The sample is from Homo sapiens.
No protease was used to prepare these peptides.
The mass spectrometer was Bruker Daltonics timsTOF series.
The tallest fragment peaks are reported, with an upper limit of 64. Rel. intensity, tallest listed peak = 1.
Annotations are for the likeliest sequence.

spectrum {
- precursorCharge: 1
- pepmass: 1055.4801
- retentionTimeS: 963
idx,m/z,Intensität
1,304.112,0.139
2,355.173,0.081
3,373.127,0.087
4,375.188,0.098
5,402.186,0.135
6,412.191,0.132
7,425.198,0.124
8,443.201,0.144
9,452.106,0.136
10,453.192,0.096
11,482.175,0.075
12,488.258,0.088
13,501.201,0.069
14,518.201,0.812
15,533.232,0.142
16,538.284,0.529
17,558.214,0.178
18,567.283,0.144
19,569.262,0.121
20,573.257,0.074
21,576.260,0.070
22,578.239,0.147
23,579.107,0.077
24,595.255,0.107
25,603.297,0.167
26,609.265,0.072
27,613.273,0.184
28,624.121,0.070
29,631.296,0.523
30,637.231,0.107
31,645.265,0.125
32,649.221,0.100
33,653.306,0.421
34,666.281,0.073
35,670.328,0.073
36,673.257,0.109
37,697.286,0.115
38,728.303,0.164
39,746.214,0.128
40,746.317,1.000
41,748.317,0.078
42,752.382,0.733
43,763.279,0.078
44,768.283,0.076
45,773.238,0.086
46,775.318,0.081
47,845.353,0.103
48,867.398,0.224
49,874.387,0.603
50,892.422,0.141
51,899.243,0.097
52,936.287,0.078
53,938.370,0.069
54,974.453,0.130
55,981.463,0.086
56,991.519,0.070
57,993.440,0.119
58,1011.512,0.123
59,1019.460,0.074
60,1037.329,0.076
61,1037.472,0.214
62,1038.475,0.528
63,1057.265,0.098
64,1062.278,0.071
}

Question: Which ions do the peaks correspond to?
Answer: 425.198: y3 +DKY; 538.284: y4 +L; 653.306: y5 +D; 752.382: y6 +V; 867.398: y7 +D; 304.112: b3 +TSD; 518.201: b5 +VD; 631.296: b6 +L; 746.317: b7 +D; 874.387: b8 +K; 613.273: b6-H2O; 728.303: b7-H2O; 603.297: a6; 1037.472: prec-H2O; 1038.475: prec-NH3

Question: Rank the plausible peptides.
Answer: TSDVDLDKY
Estimated confidence: 0.99

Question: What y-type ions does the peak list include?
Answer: y3, y4, y5, y6 and y7.